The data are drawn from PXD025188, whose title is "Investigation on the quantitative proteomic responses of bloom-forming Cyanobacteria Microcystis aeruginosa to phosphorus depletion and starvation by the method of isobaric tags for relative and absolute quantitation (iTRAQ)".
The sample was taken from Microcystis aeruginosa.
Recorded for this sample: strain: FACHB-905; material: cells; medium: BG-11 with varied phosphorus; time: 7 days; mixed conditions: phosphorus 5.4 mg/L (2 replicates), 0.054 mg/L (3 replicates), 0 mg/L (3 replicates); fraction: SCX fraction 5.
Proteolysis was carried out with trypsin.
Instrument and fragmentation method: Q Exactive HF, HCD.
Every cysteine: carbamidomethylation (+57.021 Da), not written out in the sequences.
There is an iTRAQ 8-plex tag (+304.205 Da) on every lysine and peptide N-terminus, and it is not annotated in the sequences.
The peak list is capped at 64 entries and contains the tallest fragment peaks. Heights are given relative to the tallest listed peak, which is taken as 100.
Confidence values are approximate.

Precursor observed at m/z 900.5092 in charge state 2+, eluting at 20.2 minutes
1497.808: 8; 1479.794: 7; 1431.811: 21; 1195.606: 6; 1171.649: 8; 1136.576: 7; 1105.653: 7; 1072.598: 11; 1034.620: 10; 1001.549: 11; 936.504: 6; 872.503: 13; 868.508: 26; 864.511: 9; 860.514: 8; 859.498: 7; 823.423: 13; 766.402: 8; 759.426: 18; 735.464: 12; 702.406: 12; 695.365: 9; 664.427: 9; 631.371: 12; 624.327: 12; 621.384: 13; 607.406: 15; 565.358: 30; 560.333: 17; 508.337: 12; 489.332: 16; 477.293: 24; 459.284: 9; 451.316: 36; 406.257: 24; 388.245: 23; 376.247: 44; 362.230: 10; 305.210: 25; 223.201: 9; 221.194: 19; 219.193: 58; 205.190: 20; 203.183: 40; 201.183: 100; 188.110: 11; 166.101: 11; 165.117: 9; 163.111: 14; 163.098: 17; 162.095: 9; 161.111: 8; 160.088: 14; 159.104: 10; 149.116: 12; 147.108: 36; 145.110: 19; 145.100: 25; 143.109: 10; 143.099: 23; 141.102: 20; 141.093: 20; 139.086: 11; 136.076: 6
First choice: TAM[Oxidation]AAGIEAVNK (prob. 99%)
Mods: oxidation on M3
Formula: C63[13C]14H134N20[15N]2O24S
Monoisotopic mass: 1799.0072 Da
Bonds covered: 11 of 11
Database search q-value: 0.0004
Protein: Carboxysome shell protein CcmK (ccmK3, B0JGU5)
Protein positions: 57-68
Species: Microcystis aeruginosa
Neutral mass: 1799.004 Da
Stretches of unproven order: none
Fragment matches:
  305.210 intact tag
  406.257 b1
  451.316 y1
  459.284 b2-H2O
  477.293 b2
  560.333 b3-CH4SO
  565.358 y2
  624.327 b3
  631.371 b4-CH4SO
  664.427 y3
  695.365 b4
  702.406 b5-CH4SO
  735.464 y4
  759.426 b6-CH4SO
  766.402 b5
  823.423 b6
  864.511 y5
  868.508 precursor-CH4SO(2+)
  872.503 b7-CH4SO
  936.504 b7
  1001.549 b8-CH4SO
  1034.620 y7
  1105.653 y8
  1136.576 b9
  1171.649 b10-CH4SO